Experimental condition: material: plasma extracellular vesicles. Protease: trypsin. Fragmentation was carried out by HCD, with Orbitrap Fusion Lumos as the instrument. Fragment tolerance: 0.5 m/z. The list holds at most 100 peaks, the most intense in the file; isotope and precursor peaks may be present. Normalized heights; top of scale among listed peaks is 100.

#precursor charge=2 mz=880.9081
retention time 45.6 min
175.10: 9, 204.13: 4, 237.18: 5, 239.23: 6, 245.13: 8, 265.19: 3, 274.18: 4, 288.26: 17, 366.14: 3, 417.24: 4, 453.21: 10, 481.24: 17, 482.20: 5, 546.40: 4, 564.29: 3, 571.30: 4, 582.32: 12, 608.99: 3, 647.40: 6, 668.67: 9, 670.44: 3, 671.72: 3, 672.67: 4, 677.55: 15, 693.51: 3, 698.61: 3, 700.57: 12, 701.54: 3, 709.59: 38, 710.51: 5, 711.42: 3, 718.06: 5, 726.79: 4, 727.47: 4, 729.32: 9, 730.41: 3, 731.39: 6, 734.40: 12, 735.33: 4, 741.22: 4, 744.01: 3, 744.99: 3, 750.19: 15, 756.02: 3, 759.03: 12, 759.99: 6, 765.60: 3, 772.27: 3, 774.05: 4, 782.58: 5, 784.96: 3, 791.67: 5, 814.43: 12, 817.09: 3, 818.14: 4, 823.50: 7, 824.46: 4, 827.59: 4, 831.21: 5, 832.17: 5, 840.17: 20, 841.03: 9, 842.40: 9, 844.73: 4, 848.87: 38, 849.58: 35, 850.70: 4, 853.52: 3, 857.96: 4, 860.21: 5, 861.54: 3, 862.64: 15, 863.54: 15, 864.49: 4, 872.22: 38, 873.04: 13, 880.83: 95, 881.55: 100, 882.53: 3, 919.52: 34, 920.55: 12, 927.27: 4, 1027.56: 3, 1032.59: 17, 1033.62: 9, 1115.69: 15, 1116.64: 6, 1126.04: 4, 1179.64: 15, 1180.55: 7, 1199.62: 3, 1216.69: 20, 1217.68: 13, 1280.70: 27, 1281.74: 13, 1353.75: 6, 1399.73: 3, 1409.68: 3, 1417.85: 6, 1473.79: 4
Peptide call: N[Deamidated]EVHTM[Oxidation]LGQSTEEIR
How sure: 98%
Theoretical neutral mass: 1759.8047 Da
Explained intensity: 40%
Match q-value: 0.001
Precursor neutral mass: 1759.802 Da
Order not shown by the fragments: none
Annotated peaks: 175.10 y1+, 245.13 b2+, 288.26 y2+, 417.24 y3+, 453.21 a4+, 481.24 b4+, 482.20 b4+ isotope, 546.40 y4+, 564.29 b5-H2O+, 582.32 b5+, 647.40 y5+, 709.59 y12++, 729.32 b6+, 730.41 b6+ isotope, 734.40 y6+, 735.33 y6+ isotope, 759.03 y13++, 784.96 b14-H2O++, 814.43 a7+ or y14-H2O++, 823.50 y14++, 842.40 b7+, 862.64 y7+, 872.22 precursor-H2O++, 919.52 y8+, 920.55 y8+ isotope, 1027.56 b9+, 1032.59 y9+, 1033.62 y9+ isotope, 1179.64 y10+, 1180.55 y10+ isotope, 1280.70 y11+, 1281.74 y11+ isotope, 1399.73 y12-H2O+, 1417.85 y12+, 1473.79 b13+